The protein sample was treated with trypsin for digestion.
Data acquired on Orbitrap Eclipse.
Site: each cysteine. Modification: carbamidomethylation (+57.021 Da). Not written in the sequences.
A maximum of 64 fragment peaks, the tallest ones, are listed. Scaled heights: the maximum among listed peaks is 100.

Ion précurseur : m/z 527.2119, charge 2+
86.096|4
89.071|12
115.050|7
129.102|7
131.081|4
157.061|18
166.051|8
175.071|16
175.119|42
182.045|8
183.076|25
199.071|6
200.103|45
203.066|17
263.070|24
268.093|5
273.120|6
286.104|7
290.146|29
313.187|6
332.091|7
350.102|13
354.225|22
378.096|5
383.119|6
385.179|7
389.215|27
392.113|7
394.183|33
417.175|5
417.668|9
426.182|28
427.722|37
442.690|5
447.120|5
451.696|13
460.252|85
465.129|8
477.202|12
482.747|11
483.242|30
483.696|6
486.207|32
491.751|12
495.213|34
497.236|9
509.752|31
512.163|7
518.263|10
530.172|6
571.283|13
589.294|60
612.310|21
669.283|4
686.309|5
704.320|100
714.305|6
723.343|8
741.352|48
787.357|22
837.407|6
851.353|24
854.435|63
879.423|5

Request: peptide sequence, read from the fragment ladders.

The precursor ion (m/z 527.2119, charge 2+) has a neutral mass of 1052.409 Da.

y ladder as read from the C-terminus, with water plus a proton (19.018) as the base:
y1 175.119: +156.101 = R
y2 290.146: +115.027 = D
y3 389.215: +99.069 = V
y4 460.252: +71.037 = A
y5 589.294: +129.042 = E
y6 704.320: +115.026 = D
y7 851.353: +147.033 = M(+15.99)
Final y -> MH+: 202.06 = possibly A + M, or D + S (order not shown)

The b series goes from the N-terminus, and its starting value is a proton (1.007):
b2 203.066: +202.059 = possibly A + M, or D + S (order not shown)
b3 350.102: +147.036 = M(+15.99)
b4 465.129: +115.027 = D

Sequence with mass gaps: (202.059 Da)M(ox)DEAVDR.

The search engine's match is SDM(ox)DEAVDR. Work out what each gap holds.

SD accounts for the 202.059 gap (calc. 202.059).
Its calculated mass is 1052.408 Da, and the precursor gives 1052.409.

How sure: confident, 99%
Peak identities: 175.119 = y1 | 290.146 = y2 | 389.215 = y3 | 460.252 = y4 | 589.294 = y5 | 704.320 = y6 | 851.353 = y7 | 426.182 = y7(2+) | 483.696 = y8(2+) | 203.066 = b2 | 350.102 = b3 | 465.129 = b4 | 273.120 = y2-NH3 | 571.283 = y5-H2O | 686.309 = y6-H2O | 787.357 = y7-CH4SO | 394.183 = y7-CH4SO(2+) | 417.175 = y7-H2O(2+) | 417.668 = y7-NH3(2+) | 451.696 = y8-CH4SO(2+) | 286.104 = b3-CH4SO | 332.091 = b3-H2O | 447.120 = b4-H2O | 530.172 = b5-CH4SO | 175.071 = a2 | 495.213 = prec-CH4SO(2+) | 263.070 = int DM(ox) | 378.096 = int DM(ox)D | 392.113 = int M(ox)DE